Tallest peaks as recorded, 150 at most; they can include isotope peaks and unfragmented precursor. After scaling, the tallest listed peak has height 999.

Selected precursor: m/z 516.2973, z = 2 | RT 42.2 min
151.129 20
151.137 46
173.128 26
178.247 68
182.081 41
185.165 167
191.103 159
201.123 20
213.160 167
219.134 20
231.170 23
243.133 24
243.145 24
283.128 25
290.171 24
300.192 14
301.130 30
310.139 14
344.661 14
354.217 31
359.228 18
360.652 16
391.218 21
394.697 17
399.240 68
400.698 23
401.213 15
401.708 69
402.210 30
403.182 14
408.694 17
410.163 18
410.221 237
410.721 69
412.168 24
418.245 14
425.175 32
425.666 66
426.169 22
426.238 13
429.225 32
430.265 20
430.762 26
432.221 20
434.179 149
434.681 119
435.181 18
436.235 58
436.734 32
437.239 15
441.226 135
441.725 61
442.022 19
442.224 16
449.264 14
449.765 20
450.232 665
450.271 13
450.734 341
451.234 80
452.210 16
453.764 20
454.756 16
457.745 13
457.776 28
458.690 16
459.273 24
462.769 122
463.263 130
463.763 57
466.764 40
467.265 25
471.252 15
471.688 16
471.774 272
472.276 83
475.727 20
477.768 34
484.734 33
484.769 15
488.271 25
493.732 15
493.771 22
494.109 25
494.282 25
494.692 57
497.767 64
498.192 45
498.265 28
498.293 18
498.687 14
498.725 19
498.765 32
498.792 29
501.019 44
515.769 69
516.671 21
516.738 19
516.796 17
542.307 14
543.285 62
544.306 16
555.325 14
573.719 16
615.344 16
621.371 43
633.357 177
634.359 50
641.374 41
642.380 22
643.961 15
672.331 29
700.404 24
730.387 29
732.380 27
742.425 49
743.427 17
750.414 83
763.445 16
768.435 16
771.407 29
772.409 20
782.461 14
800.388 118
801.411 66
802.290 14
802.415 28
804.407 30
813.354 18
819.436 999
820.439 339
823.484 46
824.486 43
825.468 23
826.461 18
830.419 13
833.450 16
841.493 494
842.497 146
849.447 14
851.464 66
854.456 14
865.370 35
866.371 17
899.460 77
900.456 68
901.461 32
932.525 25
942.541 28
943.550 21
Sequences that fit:
1. VLWNKTVTA, probability 99%
Theoretical neutral mass: 1030.5811 Da
Error: -1.0 ppm
Organism: Homo sapiens
Observed mass: 1030.580 Da
Residues whose order the peaks leave open: N4-K5
Fragment assignments:
173.128	internal TV-CO
185.165	a2
191.103	y2
201.123	internal TV
213.160	b2
243.145	internal NK
290.171	y3
301.130	internal WN
391.218	y4
399.240	b3
401.213	y7-H2O++
401.708	y7-NH3++
402.210	y7-NH3++ isotope
410.221	y7++
410.721	y7++ isotope
429.225	internal WNK
430.265	internal KTVT
462.769	b8-H2O++
463.263	b8-NH3++
463.763	b8-NH3++ isotope
466.764	y8++
467.265	y8++ isotope
471.774	b8++
472.276	b8++ isotope
542.307	internal LWNK
615.344	y6-H2O
633.357	y6
634.359	y6 isotope
641.374	b5
642.380	b5 isotope
742.425	b6
743.427	b6 isotope
819.436	y7
820.439	y7 isotope
823.484	b7-H2O
824.486	b7-H2O isotope
841.493	b7
842.497	b7 isotope
932.525	y8
942.541	b8
943.550	b8 isotope
Another precursor seems to contribute: DRATVEQVL, 2+, precursor 515.78. Ions: y2 231.170, y3 359.228, y4 488.271, b5 543.285, b6 672.331, b7 800.388, b8 899.460

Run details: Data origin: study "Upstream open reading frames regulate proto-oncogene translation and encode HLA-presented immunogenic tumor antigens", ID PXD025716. The sample is from Homo sapiens. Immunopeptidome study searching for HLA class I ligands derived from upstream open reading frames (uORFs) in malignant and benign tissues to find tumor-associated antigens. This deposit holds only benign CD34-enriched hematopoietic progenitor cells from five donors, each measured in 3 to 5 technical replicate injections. HLA class I immunoaffinity purification with pan-HLA antibody W6/32 from CD34-enriched progenitor cells; peptides separated on 25 cm PepMap nano-LC column, 90 min gradient, Orbitrap Fusion Lumos, data-dependent top-speed CID, m/z 400–650. No protease was used to prepare these peptides. Fragmented by CID.